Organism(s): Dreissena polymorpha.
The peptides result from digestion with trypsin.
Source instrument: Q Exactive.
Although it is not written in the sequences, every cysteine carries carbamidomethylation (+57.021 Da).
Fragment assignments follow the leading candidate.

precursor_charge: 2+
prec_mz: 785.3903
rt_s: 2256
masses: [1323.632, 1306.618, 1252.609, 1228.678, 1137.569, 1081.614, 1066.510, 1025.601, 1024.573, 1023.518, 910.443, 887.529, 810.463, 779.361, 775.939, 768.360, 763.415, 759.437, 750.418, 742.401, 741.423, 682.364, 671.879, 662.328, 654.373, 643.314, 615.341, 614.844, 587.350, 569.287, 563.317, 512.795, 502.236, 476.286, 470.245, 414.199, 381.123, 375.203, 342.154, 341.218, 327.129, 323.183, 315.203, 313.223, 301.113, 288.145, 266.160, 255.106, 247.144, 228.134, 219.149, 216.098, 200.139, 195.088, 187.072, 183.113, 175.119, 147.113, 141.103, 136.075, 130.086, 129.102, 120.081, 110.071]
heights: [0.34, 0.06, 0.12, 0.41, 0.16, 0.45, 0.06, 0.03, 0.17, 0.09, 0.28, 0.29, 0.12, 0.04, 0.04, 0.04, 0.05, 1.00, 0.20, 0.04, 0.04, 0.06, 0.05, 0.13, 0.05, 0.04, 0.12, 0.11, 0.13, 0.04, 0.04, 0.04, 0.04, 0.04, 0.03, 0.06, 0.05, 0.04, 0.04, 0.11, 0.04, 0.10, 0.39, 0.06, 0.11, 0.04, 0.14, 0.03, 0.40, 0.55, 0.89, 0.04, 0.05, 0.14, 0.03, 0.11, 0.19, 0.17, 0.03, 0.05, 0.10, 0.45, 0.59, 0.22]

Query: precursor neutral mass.
Neutral mass: 1568.766 Da; formula: (m/z − 1.00728) × 2.

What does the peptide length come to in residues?
The peptide has 14 residues.

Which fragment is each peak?
147.113  y1
315.203  y3
587.350  y6
750.418  y7
910.443  y8
1023.518  y9
1137.569  y10
569.287  y10++
1252.609  y11
1323.632  y12
662.328  y12++
247.144  b2
129.102  y1-H2O
130.086  y1-NH3
200.139  y2-H2O
1306.618  y12-NH3
643.314  b6-NH3
219.149  a2
187.072  internal AD
228.134  internal NL
301.113  internal ADN
381.123  internal CYG
414.199  internal ADNL
120.081  immonium F
136.075  immonium Y

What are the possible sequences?
FVADNLCYGSKPAK, 0.99

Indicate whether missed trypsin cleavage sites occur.
The peptide contains none.

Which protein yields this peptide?
Uncharacterized protein (DPMN_131656, A0A9D4FRV3), residues 105 to 118.

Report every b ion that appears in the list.
b2.

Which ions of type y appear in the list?
y1, y3, y6, y7, y8, y9, y10, y11 and y12.